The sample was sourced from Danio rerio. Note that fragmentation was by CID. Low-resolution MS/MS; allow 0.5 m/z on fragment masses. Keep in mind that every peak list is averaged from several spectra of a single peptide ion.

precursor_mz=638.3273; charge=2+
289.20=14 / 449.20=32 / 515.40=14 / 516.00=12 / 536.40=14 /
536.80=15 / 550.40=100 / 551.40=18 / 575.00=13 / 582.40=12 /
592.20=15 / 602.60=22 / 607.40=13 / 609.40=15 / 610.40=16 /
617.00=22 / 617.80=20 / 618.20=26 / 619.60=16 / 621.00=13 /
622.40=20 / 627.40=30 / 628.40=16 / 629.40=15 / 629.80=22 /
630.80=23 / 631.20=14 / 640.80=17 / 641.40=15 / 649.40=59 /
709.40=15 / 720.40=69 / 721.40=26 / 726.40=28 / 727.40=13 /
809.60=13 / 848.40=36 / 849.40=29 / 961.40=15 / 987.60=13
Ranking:
1. VSQIQAVTC[Carbamidomethyl]GGR 0.99
Chemical formula: C51H90N18O18S
Calculated monoisotopic mass: 1274.6401 Da
Matched intensity: 57%
Residues the ladder does not order: V1-Q3, G10-R12
Labelled peaks: 550.40 (y5) | 720.40 (y7) | 649.40 (y6) | 848.40 (y8) | 449.20 (y4) | 627.40 (b6) | 726.40 (b7) | 721.40 (y7 13C) | 551.40 (y5 13C) | 610.40 (b6-17) | 628.40 (b6 13C) | 961.40 (y9) | 609.40 (b6-18) | 709.40 (b7-17) | 289.20 (y3) | 727.40 (b7 13C) | 987.60 (b9)